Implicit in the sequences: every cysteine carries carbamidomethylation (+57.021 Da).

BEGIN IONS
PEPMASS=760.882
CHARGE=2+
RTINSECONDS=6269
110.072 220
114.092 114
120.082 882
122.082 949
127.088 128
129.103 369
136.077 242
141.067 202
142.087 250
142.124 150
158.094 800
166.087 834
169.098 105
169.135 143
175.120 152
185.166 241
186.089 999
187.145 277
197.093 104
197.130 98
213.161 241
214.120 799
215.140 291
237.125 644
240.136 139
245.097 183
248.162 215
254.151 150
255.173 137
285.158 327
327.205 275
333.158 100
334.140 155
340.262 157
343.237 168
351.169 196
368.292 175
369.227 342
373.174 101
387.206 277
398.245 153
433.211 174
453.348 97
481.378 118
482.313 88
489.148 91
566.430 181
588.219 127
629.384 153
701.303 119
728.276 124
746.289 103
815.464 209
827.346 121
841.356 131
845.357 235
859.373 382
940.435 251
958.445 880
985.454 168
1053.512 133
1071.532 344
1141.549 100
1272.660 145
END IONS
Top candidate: ITGVDDEEVIVNAF (very high)
PTMs: none
Calculated mass: 1519.7406 Da
Matched intensity: 41%
Cleavages seen: 7 of 13
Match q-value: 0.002
Measured neutral mass: 1519.749 Da
Specificity: one end was not made by the enzyme
Fragment assignments: 166.09 -> y1+, 237.13 -> y2+, 351.17 -> y3+, 215.14 -> b2+, 859.37 -> b8+, 958.45 -> b9+, 1071.53 -> b10+, 333.16 -> y3-H2O+, 334.14 -> y3-NH3+, 433.21 -> y4-NH3+, 197.13 -> b2-H2O+, 254.15 -> b3-H2O+, 841.36 -> b8-H2O+, 940.44 -> b9-H2O+, 1053.51 -> b10-H2O+, 187.15 -> a2+, 285.16 -> internal VNA, 327.21 -> internal IVN, 373.17 -> internal TGVD, 398.25 -> internal IVNA, 489.15 -> internal DDEE, 120.08 -> F immonium

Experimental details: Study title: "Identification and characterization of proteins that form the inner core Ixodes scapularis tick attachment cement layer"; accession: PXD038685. Organisms in this study: Ixodes scapularis and Oryctolagus cuniculus. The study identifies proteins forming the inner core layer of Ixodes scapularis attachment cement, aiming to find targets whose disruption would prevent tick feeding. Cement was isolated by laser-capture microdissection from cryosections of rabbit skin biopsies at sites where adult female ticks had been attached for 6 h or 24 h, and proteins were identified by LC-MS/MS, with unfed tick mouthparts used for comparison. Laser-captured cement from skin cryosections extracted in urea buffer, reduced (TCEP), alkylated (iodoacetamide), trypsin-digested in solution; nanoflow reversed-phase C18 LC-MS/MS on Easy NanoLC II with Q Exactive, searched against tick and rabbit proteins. The sample: extract: urea protein extract, trypsin digest. Proteolysis: trypsin. Instrument for these spectra: Q Exactive HF.